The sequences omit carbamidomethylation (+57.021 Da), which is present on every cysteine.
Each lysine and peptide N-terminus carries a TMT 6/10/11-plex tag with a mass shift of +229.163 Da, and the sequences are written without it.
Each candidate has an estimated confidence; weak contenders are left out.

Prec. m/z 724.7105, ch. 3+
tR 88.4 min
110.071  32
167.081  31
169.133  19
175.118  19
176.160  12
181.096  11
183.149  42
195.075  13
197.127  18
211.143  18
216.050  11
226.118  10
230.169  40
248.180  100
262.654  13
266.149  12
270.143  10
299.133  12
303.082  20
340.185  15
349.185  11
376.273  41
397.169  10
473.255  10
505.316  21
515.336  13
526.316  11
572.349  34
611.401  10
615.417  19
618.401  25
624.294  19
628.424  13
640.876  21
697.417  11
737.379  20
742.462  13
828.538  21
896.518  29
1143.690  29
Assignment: not identified

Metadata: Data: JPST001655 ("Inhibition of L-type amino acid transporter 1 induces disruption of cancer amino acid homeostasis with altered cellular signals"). Organism of origin: Homo sapiens. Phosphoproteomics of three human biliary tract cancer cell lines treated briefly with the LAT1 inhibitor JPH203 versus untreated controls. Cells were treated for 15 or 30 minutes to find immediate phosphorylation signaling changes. Sample details: material: biliary tract cancer cells; strain: KKU-213; time: 30 min; extract: Fe(III)-IMAC phosphopeptide enrichment. Protease used: trypsin. Run on Q Exactive.